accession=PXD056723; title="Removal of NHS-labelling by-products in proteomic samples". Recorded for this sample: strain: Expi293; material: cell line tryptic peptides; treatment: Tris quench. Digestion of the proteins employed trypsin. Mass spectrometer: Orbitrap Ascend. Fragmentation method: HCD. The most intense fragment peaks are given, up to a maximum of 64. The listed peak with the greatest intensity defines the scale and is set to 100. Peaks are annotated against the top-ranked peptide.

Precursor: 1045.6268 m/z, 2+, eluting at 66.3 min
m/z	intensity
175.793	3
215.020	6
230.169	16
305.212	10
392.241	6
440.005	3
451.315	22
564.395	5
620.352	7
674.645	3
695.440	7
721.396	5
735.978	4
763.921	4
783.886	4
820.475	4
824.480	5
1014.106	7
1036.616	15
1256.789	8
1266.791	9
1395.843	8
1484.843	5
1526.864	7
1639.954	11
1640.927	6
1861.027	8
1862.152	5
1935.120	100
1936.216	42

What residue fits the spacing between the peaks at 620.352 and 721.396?
Gap: 101.044 | Match: threonine (T) | Residue mass: 101.048

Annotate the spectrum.
- y1, 451.315
- y2, 564.395
- y3, 695.440
- y4, 824.480
- y5, 1256.789
- y7²⁺, 735.978
- b1, 392.241
- b3, 620.352
- b4, 721.396
- b6, 1266.791
- b7, 1395.843
- b8, 1526.864
- b8²⁺, 763.921
- b9, 1639.954
- b9²⁺, 820.475
- p-H2O²⁺, 1036.616
- whole tag, 305.212

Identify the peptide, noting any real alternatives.
  (+304.21)-SVETLK(+304.21)EMIK(+304.21) (99%)

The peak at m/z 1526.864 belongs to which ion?
You are looking at b8 at m/z 1526.864, which corresponds to the first 8 residues (SVETLKEM), charge 1+.

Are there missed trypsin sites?
1 missed, following K6.

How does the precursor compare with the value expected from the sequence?
Theoretical m/z 1045.6392; mass error -11.9 ppm.